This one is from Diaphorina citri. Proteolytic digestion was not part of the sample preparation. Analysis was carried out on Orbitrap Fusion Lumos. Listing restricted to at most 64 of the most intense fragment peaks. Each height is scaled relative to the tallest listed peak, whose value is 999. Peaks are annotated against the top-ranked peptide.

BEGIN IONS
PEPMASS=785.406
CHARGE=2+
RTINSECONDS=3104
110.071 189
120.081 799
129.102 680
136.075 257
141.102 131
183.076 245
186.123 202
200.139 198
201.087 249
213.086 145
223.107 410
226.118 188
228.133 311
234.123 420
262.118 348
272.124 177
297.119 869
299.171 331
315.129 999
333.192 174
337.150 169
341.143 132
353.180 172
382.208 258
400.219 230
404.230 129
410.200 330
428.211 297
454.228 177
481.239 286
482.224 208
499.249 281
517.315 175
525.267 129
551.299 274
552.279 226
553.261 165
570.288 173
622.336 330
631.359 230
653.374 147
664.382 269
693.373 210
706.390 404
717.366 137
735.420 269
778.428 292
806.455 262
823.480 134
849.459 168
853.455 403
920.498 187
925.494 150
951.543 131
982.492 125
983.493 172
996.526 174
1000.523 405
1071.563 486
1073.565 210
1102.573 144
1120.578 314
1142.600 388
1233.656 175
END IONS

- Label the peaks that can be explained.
  315.13	b_3
297.12	b_3-H2O
120.08	immonium F
1071.56	y_10
234.12	int(NF-CO)
223.11	y_2
1000.52	y_9
706.39	y_7
853.46	y_8
1142.60	y_11
262.12	int(NF)
299.17	int(ANL)
410.20	b_4-H2O
1120.58	b_11
228.13	int(NL)
428.21	b_4
481.24	b_5-H2O
499.25	b_5
201.09	b_2
183.08	b_2-H2O
400.22	a_4
552.28	b_6-H2O
482.22	b_5-NH3
186.12	int(GK)
200.14	int(KA)
1233.66	b_12
333.19	int(FGK)
570.29	b_6
983.49	y_9-NH3
337.15	y_3
553.26	b_6-NH3
1102.57	b_11-H2O
404.23	int(FGKA)

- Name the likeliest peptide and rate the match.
  EANLAAFFGKAINFG
P(correct): 99%

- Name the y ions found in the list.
  y2, y3, y7, y8, y9, y10 and y11.

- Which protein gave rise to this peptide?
  dihydrolipoyl dehydrogenase (LOC103525038, A0A3Q0IP13), residues 738 to 752.